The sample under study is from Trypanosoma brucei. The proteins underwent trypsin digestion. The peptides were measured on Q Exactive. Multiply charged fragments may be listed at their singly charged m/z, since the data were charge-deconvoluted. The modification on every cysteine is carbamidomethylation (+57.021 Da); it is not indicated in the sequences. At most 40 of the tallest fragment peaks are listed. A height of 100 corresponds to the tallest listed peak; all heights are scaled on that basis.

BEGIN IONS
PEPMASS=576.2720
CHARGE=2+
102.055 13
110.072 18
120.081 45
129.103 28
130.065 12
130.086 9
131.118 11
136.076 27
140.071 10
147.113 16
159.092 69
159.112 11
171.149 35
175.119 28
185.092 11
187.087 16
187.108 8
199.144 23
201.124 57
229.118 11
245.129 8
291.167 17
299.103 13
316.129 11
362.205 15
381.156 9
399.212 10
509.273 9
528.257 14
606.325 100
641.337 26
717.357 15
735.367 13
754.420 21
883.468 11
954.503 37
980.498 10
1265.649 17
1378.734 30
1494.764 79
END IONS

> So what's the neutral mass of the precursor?
It comes to 1150.529 Da, via (m/z − 1.00728) × 2.

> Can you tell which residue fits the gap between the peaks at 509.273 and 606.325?
The step is 97.052; proline (P) has residue mass 97.053 and matches it.

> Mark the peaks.
147.113 [y1 +K], 291.167 [y3 +SG], 362.205 [y4 +A], 509.273 [y5 +F], 606.325 [y6 +P], 735.367 [y7 +E], 129.103 [y1-18], 130.086 [y1-17], 187.108 [y2-17], 717.357 [y7-18], 102.055 [a1], 120.081 [Imm-F], 159.092 [Imm-W]

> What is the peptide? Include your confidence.
ETWEPFASGK
P(correct): 0.98

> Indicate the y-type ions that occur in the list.
y1, y3, y4, y5, y6 and y7.

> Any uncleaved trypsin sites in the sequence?
No.

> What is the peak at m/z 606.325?
The m/z 606.325 peak is y6, meaning the last 6 residues (PFASGK), charge 1+.